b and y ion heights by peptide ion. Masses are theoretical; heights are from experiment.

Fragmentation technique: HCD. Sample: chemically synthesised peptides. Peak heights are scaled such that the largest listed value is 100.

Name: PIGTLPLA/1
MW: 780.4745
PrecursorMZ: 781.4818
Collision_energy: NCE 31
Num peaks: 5
211.14 50 b2
268.17 37 b3
300.19 67 y3
369.21 100 b4
482.30 62 b5

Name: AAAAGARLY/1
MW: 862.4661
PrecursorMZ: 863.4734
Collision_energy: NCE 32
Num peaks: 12
143.08 8 b2
214.12 35 b3
285.16 18 b4
295.17 11 y2
342.18 50 b5
413.21 29 b6
451.27 10 y3
569.32 100 b7
579.32 8 y5
650.36 11 y6
682.40 38 b8
721.40 5 y7

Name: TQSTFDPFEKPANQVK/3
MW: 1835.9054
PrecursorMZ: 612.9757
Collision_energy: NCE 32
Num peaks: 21
147.11 10 y1
230.11 44 b2
246.18 6 y2
317.15 6 b3
328.69 3 y6^2
392.74 2 y7^2
488.28 4 y4
530.79 5 y9^2
559.32 2 y5
579.32 100 y10^2
636.83 13 y11^2
656.37 54 y6
680.29 2 b6
710.37 14 y12^2
760.89 12 y13^2
784.47 15 y7
804.41 49 y14^2
913.51 11 y8
1060.58 6 y9
1157.63 19 y10
1272.66 3 y11

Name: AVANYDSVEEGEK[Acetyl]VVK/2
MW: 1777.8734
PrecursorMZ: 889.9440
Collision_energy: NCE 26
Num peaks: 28
147.11 12 y1
171.11 31 b2
242.15 16 b3
246.18 15 y2
345.25 12 y3
356.19 18 b4
515.36 14 y4
519.26 23 b5
634.28 11 b6
644.40 5 y5
701.42 44 y6
712.35 7 y12^2
721.32 5 b7
769.37 4 y13^2
804.89 11 y14^2
820.38 6 b8
830.46 36 y7
949.43 3 b9
959.50 100 y8
1058.57 35 y9
1078.47 3 b10
1145.60 63 y10
1260.63 96 y11
1264.53 2 b12
1423.70 34 y12
1434.64 2 b13
1537.74 15 y13
1608.78 13 y14

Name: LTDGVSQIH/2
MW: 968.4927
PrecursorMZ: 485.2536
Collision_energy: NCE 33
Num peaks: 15
156.08 92 y1
215.14 49 b2
269.16 53 y2
330.17 4 b3
387.19 5 b4
397.22 9 y3
428.71 4 y8^2
484.25 90 y4
486.26 2 b5
573.29 2 b6
583.32 10 y5
640.34 64 y6
701.35 16 b7
755.37 100 y7
856.42 52 y8